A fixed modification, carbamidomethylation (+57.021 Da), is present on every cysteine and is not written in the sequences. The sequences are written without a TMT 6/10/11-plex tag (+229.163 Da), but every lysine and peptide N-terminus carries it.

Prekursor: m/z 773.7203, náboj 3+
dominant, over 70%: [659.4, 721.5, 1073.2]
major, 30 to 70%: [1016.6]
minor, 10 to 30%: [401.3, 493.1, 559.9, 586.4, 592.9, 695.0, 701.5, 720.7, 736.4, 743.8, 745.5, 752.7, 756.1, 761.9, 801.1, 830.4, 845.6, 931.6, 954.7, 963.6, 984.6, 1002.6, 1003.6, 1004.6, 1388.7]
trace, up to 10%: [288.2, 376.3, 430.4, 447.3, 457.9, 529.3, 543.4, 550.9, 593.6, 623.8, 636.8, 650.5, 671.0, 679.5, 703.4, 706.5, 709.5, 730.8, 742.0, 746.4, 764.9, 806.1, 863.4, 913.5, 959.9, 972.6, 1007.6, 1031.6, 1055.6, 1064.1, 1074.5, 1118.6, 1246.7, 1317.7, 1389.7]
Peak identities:
y2 288.2
y3 401.3
y6 701.5
y7 830.4
y8 931.6
y9 1002.6
b6 845.6
b9 1118.6
b9++ 559.9
b10 1246.7
b10++ 623.8
b11 1317.7
b12 1388.7
b12++ 695.0
b13++ 745.5
b17++ 959.9
b18++ 1016.6
b19++ 1073.2
y8-H2O 913.5
y9-H2O 984.6
y10-H2O 1055.6
b13-H2O++ 736.4
b14-H2O++ 801.1
b18-H2O++ 1007.6
b19-H2O++ 1064.1
y4 or b3 529.3
y5 or b4 586.4
b12 isotope 1389.7
Hits:
#1 AVEGCVSAS(+27.99)QAATEDGQLLR, probability 50%
#2 AVEGCVS(+27.99)ASQAATEDGQLLR, probability 35%
These differ only in where the modification sits.
From protein: Talin-1 (TLN1, Q9Y490)
Protein positions: 746-765

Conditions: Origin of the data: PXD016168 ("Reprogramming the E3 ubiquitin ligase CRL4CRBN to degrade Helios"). The sample is from Homo sapiens. The sample: run type: fraction series; strain: Jurkat; material: cells; health: T-cell acute lymphoblastic leukemia cell line; time: 4 hours; tmt channels: vehicle (DMSO) x3, ALV1 1 µM, ALV2 1 µM; fraction: 22. Digestion of the proteins employed trypsin. Acquired on Orbitrap Fusion Lumos with CID. Low-resolution MS/MS; allow 0.5 m/z on fragment masses.